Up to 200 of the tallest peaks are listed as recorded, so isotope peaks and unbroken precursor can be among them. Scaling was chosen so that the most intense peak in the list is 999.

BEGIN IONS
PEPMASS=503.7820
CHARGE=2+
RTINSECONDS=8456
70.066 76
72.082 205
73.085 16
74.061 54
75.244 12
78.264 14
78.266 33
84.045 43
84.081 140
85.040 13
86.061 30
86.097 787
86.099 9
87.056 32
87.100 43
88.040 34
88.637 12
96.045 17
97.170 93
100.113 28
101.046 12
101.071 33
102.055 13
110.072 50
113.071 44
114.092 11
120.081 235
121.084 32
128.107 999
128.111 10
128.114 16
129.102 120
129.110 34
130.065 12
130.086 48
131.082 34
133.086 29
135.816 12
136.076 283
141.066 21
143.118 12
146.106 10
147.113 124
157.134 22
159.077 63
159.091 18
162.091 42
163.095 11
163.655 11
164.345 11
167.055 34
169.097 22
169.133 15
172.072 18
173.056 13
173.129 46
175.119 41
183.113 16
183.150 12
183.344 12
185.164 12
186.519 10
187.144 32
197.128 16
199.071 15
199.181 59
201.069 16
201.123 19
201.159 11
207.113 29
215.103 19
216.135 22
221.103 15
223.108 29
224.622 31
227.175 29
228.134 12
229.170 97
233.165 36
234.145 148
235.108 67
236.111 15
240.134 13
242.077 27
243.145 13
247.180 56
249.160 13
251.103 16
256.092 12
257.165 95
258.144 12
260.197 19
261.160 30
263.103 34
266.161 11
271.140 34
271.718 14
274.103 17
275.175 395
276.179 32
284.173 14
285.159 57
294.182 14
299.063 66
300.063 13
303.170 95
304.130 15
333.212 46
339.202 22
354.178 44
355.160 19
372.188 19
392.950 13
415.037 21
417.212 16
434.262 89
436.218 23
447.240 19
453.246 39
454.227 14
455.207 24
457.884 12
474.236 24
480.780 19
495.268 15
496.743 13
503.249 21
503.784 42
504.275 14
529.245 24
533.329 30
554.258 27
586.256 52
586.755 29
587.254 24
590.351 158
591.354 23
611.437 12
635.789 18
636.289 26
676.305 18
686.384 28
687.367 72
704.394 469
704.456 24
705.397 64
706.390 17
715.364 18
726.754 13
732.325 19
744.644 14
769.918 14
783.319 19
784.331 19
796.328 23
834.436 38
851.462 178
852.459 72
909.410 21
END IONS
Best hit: (ac)-IFNGVTVSK
Confidence: 0.80
Alternative assignments: n/a
Neutral mass: 1005.549 Da
Assigned peaks: 72.082: imm. V, 73.085: imm. V 13C, 74.061: imm. T, 84.081: imm. K-NH3, 86.097: imm. L/I, 87.056: imm. N, 87.100: imm. L/I 13C, 120.081: imm. F, 121.084: imm. F 13C, 128.107: a1, 129.102: y1-H2O, 130.086: y1-NH3, 147.113: y1, 172.072: internal NG, 173.129: internal VT-CO, 183.113: internal VT-H2O, 201.123: internal VT, 216.135: y2-H2O, 234.145: y2, 240.134: internal GVT-H2O, 258.144: internal GVT, 271.140: internal NGV, 275.175: a2, 276.179: a2 13C, 285.159: b2-H2O, 303.170: b2, 333.212: y3, 372.188: internal NGVT, 417.212: b3, 434.262: y4, 474.236: b4, 495.268: prec-NH3++, 503.784: prec++, 533.329: y5, 590.351: y6, 591.354: y6 13C, 686.384: y7-H2O, 687.367: y7-NH3, 704.394: y7, 705.397: y7 13C, 834.436: y8-NH3, 851.462: y8, 852.459: y8 13C

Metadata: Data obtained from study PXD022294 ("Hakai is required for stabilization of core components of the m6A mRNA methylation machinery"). Organism of origin: Drosophila melanogaster. Recorded for this sample: strain: S2R+; material: cells; genotype: control knockdown (lacZ dsRNA). Protease: trypsin. Instrument: Q Exactive Plus, HCD.